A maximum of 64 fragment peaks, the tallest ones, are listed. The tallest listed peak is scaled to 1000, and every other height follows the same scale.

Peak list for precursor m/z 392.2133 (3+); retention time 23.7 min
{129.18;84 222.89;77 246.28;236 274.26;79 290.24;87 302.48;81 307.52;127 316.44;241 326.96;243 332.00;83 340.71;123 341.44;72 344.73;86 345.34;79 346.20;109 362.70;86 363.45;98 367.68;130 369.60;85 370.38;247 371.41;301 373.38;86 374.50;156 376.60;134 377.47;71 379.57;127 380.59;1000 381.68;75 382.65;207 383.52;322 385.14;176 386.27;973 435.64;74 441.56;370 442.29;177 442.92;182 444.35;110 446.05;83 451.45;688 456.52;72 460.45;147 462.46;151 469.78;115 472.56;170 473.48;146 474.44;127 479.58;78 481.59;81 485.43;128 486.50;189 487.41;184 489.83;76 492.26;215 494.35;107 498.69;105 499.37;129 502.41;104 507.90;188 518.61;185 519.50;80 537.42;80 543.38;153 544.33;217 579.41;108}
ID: C[+57.0215]LNKDGVQIK - very likely
Monoisotopic mass: 1173.6176 Da
Mass error: +0.4 ppm
Share of listed intensity explained: 22%
Backbone bonds with an ion: 4 of 9
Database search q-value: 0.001
Neutral mass: 1173.618 Da
Order taken from the database: N3-D5, V7-K10
Peaks accounted for: 544.33 (y5); 451.45 (y8(2+)); 507.90 (y9(2+)); 274.26 (b2); 316.44 (b5(2+)); 344.73 (b6(2+)); 386.27 (precursor-H2O(3+))

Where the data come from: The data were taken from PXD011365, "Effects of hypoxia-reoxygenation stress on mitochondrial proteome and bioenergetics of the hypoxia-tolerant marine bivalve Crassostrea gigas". Material from Magallana gigas was analysed. Conditions of this sample: material: gill mitochondria; extract: phosphoprotein-enriched mitochondrial proteins. Peptides were produced with trypsin as the protease. Precursor fragmentation: CID. Fragment m/z values are accurate only to about 0.5.